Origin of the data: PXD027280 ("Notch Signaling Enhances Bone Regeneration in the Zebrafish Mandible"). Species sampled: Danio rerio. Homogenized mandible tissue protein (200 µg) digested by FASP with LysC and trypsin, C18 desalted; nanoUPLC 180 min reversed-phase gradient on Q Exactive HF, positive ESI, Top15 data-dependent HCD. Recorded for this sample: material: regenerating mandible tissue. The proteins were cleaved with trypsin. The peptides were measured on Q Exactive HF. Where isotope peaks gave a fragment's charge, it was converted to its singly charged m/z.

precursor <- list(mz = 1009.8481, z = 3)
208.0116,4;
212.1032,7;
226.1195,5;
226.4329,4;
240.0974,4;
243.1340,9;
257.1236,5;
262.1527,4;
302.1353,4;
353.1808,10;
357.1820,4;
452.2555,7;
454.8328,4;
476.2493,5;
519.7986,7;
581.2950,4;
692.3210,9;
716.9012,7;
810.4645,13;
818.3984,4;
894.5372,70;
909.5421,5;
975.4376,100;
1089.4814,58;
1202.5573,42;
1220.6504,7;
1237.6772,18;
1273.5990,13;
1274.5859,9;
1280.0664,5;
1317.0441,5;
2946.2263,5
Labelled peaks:
| m/z | ion |
|---|---|
| 975.4376 | y(9) |
| 1089.4814 | y(10) |
| 1202.5573 | y(11) |
| 1237.6772 | b(11) |
| 1273.5990 | y(12) |
| 810.4645 | b(7) |
| 353.1808 | b(3)-NH3 |
| 243.1340 | internal-EL |
| 692.3210 | y(6) |
| 212.1032 | internal-NP |
| 452.2555 | b(4)-NH3 |
| 1220.6504 | b(11)-NH3 |
| 476.2493 | y(4) |
| 257.1236 | b(2) |
| 909.5421 | b(8) |
| 240.0974 | b(2)-NH3 |
| 581.2950 | b(5)-NH3 |
| 302.1353 | internal-DSV |
Matches:
#1 QQLVELVVEQAFLEQALNPADTDSVDR 90%
Molecular formula: C131H211N35O47
Backbone bonds with an ion: 10 of 26
Species: Danio rerio
Residues whose order the peaks leave open: L3-V7, E9-A11, F12-Q15, P19-D21, T22-D23, S24-R27